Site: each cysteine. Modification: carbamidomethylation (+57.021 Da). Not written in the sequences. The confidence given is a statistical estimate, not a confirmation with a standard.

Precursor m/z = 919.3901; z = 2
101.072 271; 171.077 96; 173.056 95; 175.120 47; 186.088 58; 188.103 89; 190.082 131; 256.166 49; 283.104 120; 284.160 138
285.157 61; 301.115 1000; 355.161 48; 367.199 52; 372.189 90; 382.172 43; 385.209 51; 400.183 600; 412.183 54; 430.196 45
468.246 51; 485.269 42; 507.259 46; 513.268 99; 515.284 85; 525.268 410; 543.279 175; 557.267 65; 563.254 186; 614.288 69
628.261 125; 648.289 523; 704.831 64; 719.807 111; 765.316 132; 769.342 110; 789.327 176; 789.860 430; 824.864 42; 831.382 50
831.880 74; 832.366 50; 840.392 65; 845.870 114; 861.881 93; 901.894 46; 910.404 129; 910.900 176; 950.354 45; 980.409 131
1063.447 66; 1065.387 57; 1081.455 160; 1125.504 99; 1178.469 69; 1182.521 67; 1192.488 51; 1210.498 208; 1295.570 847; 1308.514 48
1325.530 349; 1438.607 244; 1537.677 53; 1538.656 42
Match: KEDGDTICSGPGM[Oxidation]SDPR
Match probability: 0.90
Competing matches: none found
Monoisotopic mass: 1836.7618 Da; Mass error: +2.1 ppm; Explained intensity: 6%; Backbone bonds with an ion: 4 of 16; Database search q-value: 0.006; Taxon: Mus musculus; Precursor neutral mass: 1836.766 Da
Assigned peaks: 175.120 = y1, 832.366 = y8, 430.196 = b4, 1063.447 = b10, 557.267 = y5-CH4SO, 614.288 = y6-CH4SO, 355.161 = b3-H2O, 412.183 = b4-H2O, 628.261 = b6-H2O

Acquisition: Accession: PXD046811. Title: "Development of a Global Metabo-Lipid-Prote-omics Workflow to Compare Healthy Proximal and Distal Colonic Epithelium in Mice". Organism(s): Mus musculus. Peptides were produced with trypsin as the protease. Fragmentation by HCD; spectra measured on Q Exactive HF-X.